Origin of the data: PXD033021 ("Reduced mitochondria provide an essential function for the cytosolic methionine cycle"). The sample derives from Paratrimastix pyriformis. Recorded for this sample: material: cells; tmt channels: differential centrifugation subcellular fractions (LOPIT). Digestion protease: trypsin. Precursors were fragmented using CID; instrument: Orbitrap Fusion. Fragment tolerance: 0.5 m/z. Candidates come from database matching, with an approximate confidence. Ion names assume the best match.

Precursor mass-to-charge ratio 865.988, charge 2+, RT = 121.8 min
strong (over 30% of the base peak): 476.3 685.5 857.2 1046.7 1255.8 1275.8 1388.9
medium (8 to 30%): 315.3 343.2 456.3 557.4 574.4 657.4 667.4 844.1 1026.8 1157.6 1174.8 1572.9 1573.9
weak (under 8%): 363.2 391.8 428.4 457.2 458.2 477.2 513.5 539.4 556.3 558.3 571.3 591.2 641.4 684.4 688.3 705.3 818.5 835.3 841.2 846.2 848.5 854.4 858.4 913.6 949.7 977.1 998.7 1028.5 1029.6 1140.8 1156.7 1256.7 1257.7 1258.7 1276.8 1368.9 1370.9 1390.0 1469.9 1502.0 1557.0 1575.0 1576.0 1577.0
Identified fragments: {"363.2": "y3", "476.3": "y4", "591.2": "y5", "705.3": "y6", "818.5": "y7", "949.7": "y8", "1046.7": "y9", "1174.8": "y10", "1275.8": "y11", "1388.9": "y12", "343.2": "b1", "456.3": "b2", "557.4": "b3", "685.5": "b4", "913.6": "b6", "1026.8": "b7", "1140.8": "b8", "1255.8": "b9", "1368.9": "b10", "1469.9": "b11", "1557.0": "b12", "574.4": "y5-NH3", "1028.5": "y9-H2O", "1029.6": "y9-NH3", "1156.7": "y10-H2O", "1157.6": "y10-NH3", "1370.9": "y12-H2O", "539.4": "b3-H2O", "667.4": "b4-H2O", "315.3": "a1", "428.4": "a2", "657.4": "a4", "998.7": "a7", "857.2": "precursor-H2O++", "457.2": "b2 13C", "477.2": "y4 13C", "558.3": "b3 13C", "1256.7": "b9 13C", "1276.8": "y11 13C", "1390.0": "y12 13C"}
Match: (+229.16)-LITQPMLNDLTSR (almost certain)
Mods: a TMT 6/10/11-plex tag on the N-terminus
Matched intensity: 83%
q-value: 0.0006
From protein: AP-2 complex subunit alpha-1 (PAPYR_3269, A0ABQ8USV9)
Taxon: Paratrimastix pyriformis
Measured neutral mass: 1729.961 Da
Order not fixed by the main ion series: none